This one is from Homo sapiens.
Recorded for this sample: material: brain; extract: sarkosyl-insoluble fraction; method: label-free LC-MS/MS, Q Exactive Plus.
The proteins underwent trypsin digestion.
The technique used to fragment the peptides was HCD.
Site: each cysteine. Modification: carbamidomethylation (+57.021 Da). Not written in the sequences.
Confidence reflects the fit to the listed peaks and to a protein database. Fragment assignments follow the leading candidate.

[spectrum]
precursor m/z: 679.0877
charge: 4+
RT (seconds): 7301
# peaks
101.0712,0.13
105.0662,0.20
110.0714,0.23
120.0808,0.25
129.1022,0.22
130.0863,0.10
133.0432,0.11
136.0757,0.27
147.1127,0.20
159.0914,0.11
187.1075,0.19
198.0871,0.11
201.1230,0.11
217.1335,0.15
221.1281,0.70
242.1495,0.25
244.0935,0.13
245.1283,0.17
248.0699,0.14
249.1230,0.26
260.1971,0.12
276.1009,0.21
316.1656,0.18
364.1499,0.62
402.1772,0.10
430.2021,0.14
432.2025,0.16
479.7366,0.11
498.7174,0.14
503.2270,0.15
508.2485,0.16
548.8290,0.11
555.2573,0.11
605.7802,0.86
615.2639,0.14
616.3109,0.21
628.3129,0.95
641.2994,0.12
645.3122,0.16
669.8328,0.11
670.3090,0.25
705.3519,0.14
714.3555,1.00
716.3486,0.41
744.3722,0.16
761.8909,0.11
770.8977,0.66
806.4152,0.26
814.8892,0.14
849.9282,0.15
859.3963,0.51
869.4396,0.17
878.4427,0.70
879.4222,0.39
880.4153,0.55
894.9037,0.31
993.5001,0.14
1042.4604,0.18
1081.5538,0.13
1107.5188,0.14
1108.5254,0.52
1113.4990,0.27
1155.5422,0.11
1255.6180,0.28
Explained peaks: 147.1127 y1+ +K; 260.1971 y2+ +L; 1255.6180 y11+; 628.3129 y11++; 714.3555 y13++ +AT; 770.8977 y14++ +L; 806.4152 y15++ +A; 849.9282 y16++ +S; 878.4427 y17++ +G; 242.1495 b2+ +IQ; 402.1772 b3+ +C; 503.2270 b4+ +T; 616.3109 b5+ +L; 744.3722 b6+ +Q; 859.3963 b7+ +D; 129.1022 y1-H2O+; 130.0863 y1-NH3+; 669.8328 y12-H2O++; 705.3519 y13-H2O++; 761.8909 y14-H2O++; 869.4396 y17-H2O++; 1155.5422 b11-H2O+; 244.0935 int(QD); 248.0699 int(CS); 101.0712 Imm-Q; 110.0714 Imm-H; 133.0432 Imm-C(cam)
Top candidate: IQCTLQDVGSALATPCSSAREAHLK
Confidence in the match: 0.99
Mods: only the fixed ones
Chemical formula: C112H189N35O39S2
Precursor error: -3.9 ppm
Intensity explained: 45%
Bond coverage: 14 of 24
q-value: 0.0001
Protein match: Corrinoid adenosyltransferase MMAB (MMAB, Q96EY8)